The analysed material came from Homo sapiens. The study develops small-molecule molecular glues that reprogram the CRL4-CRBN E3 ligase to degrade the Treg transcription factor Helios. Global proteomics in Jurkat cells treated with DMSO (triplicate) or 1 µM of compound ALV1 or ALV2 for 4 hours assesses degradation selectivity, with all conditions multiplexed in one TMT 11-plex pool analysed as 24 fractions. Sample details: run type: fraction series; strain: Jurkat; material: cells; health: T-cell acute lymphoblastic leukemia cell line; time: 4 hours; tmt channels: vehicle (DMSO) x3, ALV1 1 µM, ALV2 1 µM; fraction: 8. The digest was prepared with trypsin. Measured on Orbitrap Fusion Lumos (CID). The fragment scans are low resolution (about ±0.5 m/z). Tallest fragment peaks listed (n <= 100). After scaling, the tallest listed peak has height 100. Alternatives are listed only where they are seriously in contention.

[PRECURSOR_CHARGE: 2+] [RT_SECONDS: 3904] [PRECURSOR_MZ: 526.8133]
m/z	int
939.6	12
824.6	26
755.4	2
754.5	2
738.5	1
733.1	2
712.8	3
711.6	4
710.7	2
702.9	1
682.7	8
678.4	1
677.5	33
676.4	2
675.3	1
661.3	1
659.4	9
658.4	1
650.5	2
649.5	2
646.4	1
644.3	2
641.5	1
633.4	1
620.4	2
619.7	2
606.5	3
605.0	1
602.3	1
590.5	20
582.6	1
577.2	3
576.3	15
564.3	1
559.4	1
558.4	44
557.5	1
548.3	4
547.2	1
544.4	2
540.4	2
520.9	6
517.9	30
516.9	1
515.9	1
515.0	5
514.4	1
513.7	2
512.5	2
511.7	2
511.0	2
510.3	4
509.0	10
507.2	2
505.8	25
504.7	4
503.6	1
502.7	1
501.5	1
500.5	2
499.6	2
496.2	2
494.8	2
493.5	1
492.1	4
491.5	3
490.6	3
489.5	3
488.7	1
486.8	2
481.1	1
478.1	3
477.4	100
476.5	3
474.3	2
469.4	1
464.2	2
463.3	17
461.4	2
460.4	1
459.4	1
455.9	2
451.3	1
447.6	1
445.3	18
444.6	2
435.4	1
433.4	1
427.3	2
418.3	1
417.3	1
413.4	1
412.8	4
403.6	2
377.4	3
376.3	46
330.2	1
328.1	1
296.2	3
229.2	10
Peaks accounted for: b2 = 229.2 | y1 = 376.3 | y1 M+1 = 377.4 | y5^2 = 412.8 | b4-18 = 445.3 | b4 = 463.3 | b4 M+1 = 464.2 | y2 = 477.4 | prec-18^2 = 517.9 | a5 = 548.3 | b5-18 = 558.4 | b5-18 M+1 = 559.4 | b5 = 576.3 | b5 M+1 = 577.2 | y3 = 590.5 | b6-18 = 659.4 | y4 = 677.5 | y4 M+1 = 678.4 | y5 = 824.6 | y6 = 939.6
Candidate sequences:
- LDFSITK(tmt) - very strong, 98%
Formula: C46[13C]4H82N9[15N]O14
Error: +0.4 ppm
Intensity explained: 68%
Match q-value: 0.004
Organism: Homo sapiens